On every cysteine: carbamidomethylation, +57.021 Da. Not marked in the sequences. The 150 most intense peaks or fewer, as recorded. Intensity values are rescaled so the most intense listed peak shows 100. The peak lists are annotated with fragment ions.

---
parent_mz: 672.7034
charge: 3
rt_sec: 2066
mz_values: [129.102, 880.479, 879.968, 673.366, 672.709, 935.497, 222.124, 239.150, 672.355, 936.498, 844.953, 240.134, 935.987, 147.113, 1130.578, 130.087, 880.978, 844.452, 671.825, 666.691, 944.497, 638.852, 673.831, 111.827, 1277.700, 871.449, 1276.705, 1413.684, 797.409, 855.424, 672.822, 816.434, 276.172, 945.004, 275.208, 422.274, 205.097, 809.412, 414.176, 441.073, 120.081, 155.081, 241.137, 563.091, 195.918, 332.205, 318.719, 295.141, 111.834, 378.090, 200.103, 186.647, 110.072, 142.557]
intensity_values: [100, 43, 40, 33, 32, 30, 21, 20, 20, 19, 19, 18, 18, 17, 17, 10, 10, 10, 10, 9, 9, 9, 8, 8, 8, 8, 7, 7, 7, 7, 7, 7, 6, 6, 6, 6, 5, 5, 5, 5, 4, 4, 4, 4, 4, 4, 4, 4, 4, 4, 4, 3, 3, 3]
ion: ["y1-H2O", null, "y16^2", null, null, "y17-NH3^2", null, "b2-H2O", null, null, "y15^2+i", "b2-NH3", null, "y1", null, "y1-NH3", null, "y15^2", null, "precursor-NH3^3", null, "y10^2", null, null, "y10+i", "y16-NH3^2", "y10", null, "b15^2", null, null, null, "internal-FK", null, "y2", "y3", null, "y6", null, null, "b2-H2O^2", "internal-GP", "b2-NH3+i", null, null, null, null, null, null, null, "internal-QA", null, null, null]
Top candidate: KQAGPASVPLRTEEEFKK selected as M+1
Assignment confidence: 90%
Could also be: none
Modifications: none; Matched intensity: 51%; Bond coverage: 7 of 17; Taxon: Homo sapiens; Precursor neutral mass: 2015.088 Da (M+1 peak); Order not shown by the fragments: K1-Q2, G4-V8, P9-T12

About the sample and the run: Sample origin: Homo sapiens. Protease used: trypsin. Fragmentation technique: HCD.